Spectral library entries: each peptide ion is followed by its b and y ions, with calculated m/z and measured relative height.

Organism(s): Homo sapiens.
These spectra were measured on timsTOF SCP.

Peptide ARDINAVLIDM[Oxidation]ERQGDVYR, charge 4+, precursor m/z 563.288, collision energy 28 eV
285.653(59%) (b5++)
456.257(18%) (b4)
552.278(69%) (y4)
570.299(78%) (b5)
614.821(84%) (b11++)
641.337(60%) (b6)
642.786(40%) (y10++)
699.328(60%) (y11++)
740.405(36%) (b7)
755.870(100%) (y12++)
805.404(77%) (y13++)
853.489(76%) (b8)

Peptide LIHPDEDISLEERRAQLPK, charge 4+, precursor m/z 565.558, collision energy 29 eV
364.234(14%) (b3)
410.695(77%) (b7++)
434.777(33%) (y7++)
499.299(77%) (y8++)
563.820(21%) (y9++)
620.362(65%) (y10++)
663.878(66%) (y11++)
720.420(58%) (y12++)
777.934(60%) (y13++)
820.384(51%) (b7)
842.455(62%) (y14++)
899.968(100%) (y15++)
948.495(38%) (y16++)
1020.500(38%) (b9)

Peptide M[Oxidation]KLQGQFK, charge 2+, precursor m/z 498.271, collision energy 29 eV
276.138(37%) (b2)
294.181(36%) (y2)
389.222(34%) (b3)
422.240(42%) (y3)
479.261(36%) (y4)
574.302(32%) (b5)
607.320(56%) (y5)
720.404(100%) (y6)
848.499(38%) (y7)

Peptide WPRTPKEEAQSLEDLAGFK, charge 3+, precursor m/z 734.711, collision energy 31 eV
351.203(70%) (y3)
422.240(51%) (y4)
448.243(87%) (b7++)
650.351(71%) (y6)
655.828(100%) (b11++)
779.393(66%) (y7)
892.477(55%) (y8)
979.509(23%) (y9)
1024.521(35%) (b8)
1107.568(8%) (y10)

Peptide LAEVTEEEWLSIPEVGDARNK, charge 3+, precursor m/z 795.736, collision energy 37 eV
314.171(100%) (b3)
413.239(36%) (b4)
417.257(49%) (y3)
444.730(60%) (y8++)
488.294(36%) (y4)
493.257(56%) (y9++)
514.287(35%) (b5)
549.799(42%) (y10++)
603.321(31%) (y5)
643.330(26%) (b6)
649.857(42%) (y12++)
660.342(49%) (y6)
742.896(87%) (y13++)
759.411(40%) (y7)
871.939(49%) (y15++)
888.453(16%) (y8)
901.415(76%) (b8)
936.460(58%) (y16++)
985.506(48%) (y9)
986.984(39%) (y17++)
1036.518(53%) (y18++)
1087.494(44%) (b9)
1098.590(39%) (y10)
1101.040(11%) (y19++)
1185.622(58%) (y11)
1287.610(26%) (b11)

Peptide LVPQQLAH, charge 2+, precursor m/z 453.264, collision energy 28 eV
340.198(32%) (y3)
468.257(51%) (y4)
566.330(38%) (b5)
596.315(47%) (y5)
693.368(100%) (y6)